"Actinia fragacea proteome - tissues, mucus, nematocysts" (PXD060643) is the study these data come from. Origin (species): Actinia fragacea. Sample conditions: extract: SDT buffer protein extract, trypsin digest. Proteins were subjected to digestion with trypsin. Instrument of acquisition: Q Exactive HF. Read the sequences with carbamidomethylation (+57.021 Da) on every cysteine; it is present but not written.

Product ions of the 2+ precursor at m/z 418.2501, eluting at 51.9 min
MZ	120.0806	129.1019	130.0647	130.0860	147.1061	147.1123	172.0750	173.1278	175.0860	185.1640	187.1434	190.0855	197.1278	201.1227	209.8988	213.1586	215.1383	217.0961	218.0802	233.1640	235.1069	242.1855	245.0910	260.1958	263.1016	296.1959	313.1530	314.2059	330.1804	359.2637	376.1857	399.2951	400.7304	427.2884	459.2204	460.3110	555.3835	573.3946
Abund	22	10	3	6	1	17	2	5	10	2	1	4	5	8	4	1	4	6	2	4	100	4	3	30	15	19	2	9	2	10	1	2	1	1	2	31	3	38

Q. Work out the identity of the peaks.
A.
120.0806: F immonium
129.1019: y(1)-H2O
130.0860: y(1)-NH3
147.1123: y(1)
173.1278: internal TV-CO
185.1640: internal VL-CO
187.1434: internal IT-CO
197.1278: internal IT-H2O
201.1227: internal TV
213.1586: internal VL
215.1383: internal IT
235.1069: a(2)
242.1855: y(2)-H2O
245.0910: b(2)-H2O
260.1958: y(2)
263.1016: b(2)
296.1959: internal ITV-H2O
314.2059: internal ITV
359.2637: y(3)
376.1857: b(3)
427.2884: internal ITVL
459.2204: b(4)-H2O
460.3110: y(4)
555.3835: y(5)-H2O
573.3946: y(5)

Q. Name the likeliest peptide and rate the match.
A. DFITVLK
Chance of being right: 0.99

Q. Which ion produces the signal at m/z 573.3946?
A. At m/z 573.3946 the ion is y(5), which denotes the last 5 residues (ITVLK), charge 1+.

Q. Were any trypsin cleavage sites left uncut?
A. It has none.